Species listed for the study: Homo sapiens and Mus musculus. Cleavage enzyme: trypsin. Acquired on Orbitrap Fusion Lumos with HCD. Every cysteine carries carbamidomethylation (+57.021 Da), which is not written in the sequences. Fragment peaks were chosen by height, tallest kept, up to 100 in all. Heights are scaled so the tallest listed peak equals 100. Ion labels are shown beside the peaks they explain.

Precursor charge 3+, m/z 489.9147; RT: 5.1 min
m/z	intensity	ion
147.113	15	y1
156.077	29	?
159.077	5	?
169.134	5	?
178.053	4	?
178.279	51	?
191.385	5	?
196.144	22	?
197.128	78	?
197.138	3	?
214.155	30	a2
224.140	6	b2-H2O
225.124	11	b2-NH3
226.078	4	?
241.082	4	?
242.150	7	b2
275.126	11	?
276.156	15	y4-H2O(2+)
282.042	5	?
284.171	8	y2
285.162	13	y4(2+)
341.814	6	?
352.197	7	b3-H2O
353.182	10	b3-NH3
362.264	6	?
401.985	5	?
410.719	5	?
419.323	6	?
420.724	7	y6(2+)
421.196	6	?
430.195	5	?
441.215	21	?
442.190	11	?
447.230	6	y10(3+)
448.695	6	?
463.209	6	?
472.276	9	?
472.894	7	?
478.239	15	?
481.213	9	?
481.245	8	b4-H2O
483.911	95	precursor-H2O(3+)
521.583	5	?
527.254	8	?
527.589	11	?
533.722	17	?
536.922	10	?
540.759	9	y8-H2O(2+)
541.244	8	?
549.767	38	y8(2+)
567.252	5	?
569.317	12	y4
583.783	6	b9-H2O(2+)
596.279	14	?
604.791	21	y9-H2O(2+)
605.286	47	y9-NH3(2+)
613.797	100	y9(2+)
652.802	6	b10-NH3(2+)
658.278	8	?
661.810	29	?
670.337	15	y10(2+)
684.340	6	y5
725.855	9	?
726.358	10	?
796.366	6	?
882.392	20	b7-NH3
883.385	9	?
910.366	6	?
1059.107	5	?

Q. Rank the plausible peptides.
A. QIQEERDERHK [99%]